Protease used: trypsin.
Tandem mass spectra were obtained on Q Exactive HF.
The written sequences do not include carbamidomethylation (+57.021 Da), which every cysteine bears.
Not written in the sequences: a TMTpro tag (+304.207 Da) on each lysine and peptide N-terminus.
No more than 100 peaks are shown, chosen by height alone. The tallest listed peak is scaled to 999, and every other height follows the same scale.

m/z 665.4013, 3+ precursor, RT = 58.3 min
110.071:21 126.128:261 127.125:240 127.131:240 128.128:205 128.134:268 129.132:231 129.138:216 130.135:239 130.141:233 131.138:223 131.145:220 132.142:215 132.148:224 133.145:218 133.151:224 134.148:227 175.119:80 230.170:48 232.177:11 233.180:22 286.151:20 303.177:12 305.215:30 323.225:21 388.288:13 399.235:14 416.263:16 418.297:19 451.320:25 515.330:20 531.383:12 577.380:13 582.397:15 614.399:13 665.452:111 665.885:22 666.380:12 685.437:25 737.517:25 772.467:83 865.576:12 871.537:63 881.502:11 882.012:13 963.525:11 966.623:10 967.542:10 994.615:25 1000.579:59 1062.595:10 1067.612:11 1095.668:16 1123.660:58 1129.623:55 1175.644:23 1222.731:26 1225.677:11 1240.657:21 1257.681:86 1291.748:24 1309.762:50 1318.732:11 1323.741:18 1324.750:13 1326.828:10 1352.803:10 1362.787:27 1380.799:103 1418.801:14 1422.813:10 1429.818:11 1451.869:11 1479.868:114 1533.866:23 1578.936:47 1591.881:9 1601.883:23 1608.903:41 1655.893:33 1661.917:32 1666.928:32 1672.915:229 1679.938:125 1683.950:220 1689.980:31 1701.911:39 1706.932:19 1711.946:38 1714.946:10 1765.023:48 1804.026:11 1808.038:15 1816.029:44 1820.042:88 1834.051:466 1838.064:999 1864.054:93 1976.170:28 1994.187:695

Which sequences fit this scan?
KQEEVSAVVLQR - secure

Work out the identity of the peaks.
175.119 y(1) | 303.177 y(2) | 416.263 y(3) | 515.330 y(4) | 614.399 y(5) | 685.437 y(6) | 772.467 y(7) | 871.537 y(8) | 1000.579 y(9) | 1129.623 y(10) | 1257.681 y(11) | 737.517 b(1) | 865.576 b(2) | 994.615 b(3) | 1123.660 b(4) | 1222.731 b(5) | 1309.762 b(6) | 1380.799 b(7) | 1479.868 b(8) | 1578.936 b(9) | 286.151 y(2)-NH3 | 399.235 y(3)-NH3 | 1240.657 y(11)-NH3 | 1291.748 b(6)-H2O | 1362.787 b(7)-H2O | 966.623 a(3) | 1095.668 a(4) | 1352.803 a(7) | 1451.869 a(8) | 1994.187 p | 305.215 cleaved tag | 126.128 reporter ion | 127.125 reporter ion | 127.131 reporter ion | 128.128 reporter ion | 128.134 reporter ion | 129.132 reporter ion | 129.138 reporter ion | 130.135 reporter ion | 130.141 reporter ion | 131.138 reporter ion | 131.145 reporter ion | 132.142 reporter ion | 132.148 reporter ion | 133.145 reporter ion | 133.151 reporter ion | 134.148 reporter ion

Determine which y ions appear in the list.
y1, y2, y3, y4, y5, y6, y7, y8, y9, y10 and y11.

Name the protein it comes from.
Sodium channel protein type 8 subunit alpha (Scn8a, O88420), residues 1891 to 1902 (shared; other genes: 1).

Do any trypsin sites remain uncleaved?
Yes; the enzyme missed 1, after K1.

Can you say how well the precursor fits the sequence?
The expected m/z is 665.4012, making the error +0.2 ppm.